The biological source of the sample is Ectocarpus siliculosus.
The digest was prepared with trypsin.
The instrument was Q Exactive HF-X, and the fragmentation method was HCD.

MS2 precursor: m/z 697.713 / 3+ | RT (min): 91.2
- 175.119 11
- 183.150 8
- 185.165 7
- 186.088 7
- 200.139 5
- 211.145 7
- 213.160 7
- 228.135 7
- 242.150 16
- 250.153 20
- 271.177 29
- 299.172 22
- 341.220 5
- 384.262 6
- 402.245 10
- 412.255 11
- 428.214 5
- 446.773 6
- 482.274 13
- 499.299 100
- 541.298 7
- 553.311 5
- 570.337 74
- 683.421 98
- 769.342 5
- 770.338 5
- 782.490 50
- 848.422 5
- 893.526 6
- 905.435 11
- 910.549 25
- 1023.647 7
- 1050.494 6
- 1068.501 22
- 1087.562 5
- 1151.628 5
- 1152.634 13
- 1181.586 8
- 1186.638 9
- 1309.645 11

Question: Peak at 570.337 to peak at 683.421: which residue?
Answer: They sit 113.084 apart, and that matches leucine or isoleucine (L/I) (residue mass 113.084).

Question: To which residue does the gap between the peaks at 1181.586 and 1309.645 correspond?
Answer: The residue matching the gap of 128.059 is glutamine (Q), residue mass 128.059.

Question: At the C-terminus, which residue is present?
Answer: Arginine (R)

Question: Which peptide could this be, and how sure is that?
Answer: AGGIIESGYGYLQVLAPGGLR, 99%

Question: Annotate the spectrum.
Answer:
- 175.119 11 y1
- 183.150 8 ?
- 185.165 7 int VL-CO
- 186.088 7 b3
- 200.139 5 int QV-CO
- 211.145 7 ?
- 213.160 7 int VL
- 228.135 7 int QV
- 242.150 16 int LQ
- 250.153 20 y5++
- 271.177 29 y2-NH3
- 299.172 22 b4
- 341.220 5 int LQV
- 384.262 6 a5
- 402.245 10 y4
- 412.255 11 b5
- 428.214 5 ?
- 446.773 6 ?
- 482.274 13 y5-NH3
- 499.299 100 y5
- 541.298 7 b6
- 553.311 5 y6-NH3
- 570.337 74 y6
- 683.421 98 y7
- 769.342 5 ?
- 770.338 5 ?
- 782.490 50 y8
- 848.422 5 b9
- 893.526 6 y9-NH3
- 905.435 11 b10
- 910.549 25 y9
- 1023.647 7 ?
- 1050.494 6 b11-H2O
- 1068.501 22 b11
- 1087.562 5 ?
- 1151.628 5 ?
- 1152.634 13 ?
- 1181.586 8 b12
- 1186.638 9 ?
- 1309.645 11 b13

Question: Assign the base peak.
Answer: What appears at m/z 499.299 is y5, namely the last 5 residues (PGGLR), charge 1+.

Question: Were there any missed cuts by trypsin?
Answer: No, none.

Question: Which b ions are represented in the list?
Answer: b3, b4, b5, b6, b9, b10, b11, b12 and b13.

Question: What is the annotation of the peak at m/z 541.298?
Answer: m/z 541.298 is b6: the first 6 residues (AGGIIE), charge 1+.